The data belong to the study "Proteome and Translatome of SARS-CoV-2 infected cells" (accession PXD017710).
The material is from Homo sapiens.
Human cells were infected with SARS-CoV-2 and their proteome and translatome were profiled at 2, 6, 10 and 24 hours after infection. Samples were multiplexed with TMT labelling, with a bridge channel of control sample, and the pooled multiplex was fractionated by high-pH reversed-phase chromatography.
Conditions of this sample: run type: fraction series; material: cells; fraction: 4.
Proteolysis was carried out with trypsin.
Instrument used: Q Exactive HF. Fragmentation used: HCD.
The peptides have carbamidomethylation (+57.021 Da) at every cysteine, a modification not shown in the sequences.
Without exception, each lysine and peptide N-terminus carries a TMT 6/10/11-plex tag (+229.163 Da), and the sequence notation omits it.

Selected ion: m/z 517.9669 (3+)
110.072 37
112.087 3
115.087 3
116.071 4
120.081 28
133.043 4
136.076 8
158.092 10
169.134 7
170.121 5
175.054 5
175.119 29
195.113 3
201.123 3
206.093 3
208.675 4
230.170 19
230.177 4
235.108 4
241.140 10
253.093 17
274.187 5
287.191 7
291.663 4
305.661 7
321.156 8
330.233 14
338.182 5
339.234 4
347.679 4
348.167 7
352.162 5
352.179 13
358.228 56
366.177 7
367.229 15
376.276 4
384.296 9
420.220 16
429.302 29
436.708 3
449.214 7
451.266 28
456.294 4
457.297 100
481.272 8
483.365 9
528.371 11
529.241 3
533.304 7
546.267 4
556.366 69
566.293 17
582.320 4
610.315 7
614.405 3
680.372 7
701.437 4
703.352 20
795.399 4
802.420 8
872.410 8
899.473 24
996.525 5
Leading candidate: GAVVPPVHDIYR
Estimated confidence: confident
Modifications: only the fixed ones
Elemental formula: C69[13C]4H115N18[15N]O18
Monoisotopic mass: 1550.8772 Da
Protein match: Cleavage stimulation factor subunit 3 (CSTF3, Q12996)
Species: Homo sapiens
Matched peaks: 175.12 (y1), 338.18 (y2), 451.27 (y3), 566.29 (y4), 703.35 (y5), 352.18 (y5++), 802.42 (y6), 899.47 (y7), 996.53 (y8), 287.19 (b1), 358.23 (b2), 457.30 (b3), 556.37 (b4), 158.09 (y1-NH3), 321.16 (y2-NH3), 330.23 (a2), 429.30 (a3), 528.37 (a4), 195.11 (int(PP)), 253.09 (int(HD)), 352.16 (int(VHD)), 366.18 (int(HDI)), 449.21 (int(PVHD)), 529.24 (int(HDIY)), 546.27 (int(PPVHD)), 110.07 (imm. H), 112.09 (imm. R-NH3), 136.08 (imm. Y), 230.17 (whole tag)
Probably co-isolated: HNEFDFISGTR/3 at m/z 517.93, with 420.22 (y4), 481.27 (b2), 533.30 (y5), 610.32 (b3), 680.37 (y6), 795.40 (y7), 872.41 (b5)